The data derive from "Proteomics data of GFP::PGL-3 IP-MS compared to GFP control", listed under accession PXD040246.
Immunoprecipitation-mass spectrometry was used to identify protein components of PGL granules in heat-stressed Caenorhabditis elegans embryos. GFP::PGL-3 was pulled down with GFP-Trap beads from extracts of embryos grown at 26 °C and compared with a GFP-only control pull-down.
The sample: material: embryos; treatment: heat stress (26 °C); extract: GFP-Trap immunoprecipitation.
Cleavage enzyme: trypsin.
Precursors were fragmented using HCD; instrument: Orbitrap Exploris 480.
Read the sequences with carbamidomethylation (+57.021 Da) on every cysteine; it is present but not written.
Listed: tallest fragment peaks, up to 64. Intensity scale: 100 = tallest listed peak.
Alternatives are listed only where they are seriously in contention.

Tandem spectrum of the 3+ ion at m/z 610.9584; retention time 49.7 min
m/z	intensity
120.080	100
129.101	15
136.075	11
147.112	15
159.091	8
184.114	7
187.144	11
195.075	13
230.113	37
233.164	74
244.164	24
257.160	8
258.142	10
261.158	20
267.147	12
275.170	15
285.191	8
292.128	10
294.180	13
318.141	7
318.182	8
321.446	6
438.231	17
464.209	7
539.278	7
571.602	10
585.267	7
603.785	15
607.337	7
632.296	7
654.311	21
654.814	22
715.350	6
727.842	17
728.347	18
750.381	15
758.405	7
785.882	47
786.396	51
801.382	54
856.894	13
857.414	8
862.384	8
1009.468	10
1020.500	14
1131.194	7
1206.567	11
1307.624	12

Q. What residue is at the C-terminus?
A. That is lysine (K).

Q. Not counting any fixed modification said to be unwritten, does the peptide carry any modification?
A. None.

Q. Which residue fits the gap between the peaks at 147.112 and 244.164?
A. The gap equals 97.052 and corresponds to proline (P), which has a residue mass of 97.053.

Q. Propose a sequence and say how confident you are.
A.
1. TQFFTWFDRPTCPK - 99%

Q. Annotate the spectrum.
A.
| m/z | ion |
|---|---|
| 120.080 | imm F |
| 129.101 | y1-18 |
| 147.112 | y1 |
| 159.091 | imm W |
| 230.113 | b2 |
| 244.164 | y2 |
| 585.267 | y5-17 |
| 603.785 | y9(2+) |
| 654.311 | y10(2+) |
| 654.814 | b10-18(2+) |
| 727.842 | y11(2+) |
| 728.347 | y11(2+) iso1 |
| 758.405 | y6 |
| 801.382 | y12(2+) |
| 856.894 | y13-17(2+) |
| 1020.500 | y8 |
| 1206.567 | y9 |
| 1307.624 | y10 |

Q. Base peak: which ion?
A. That peak, m/z 120.080, is imm F: the immonium ion of phenylalanine.

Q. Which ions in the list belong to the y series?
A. y1, y2, y6, y8, y9, y10, y11 and y12.

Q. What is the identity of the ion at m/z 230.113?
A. m/z 230.113 = b2; the first 2 residues (TQ), charge 1+.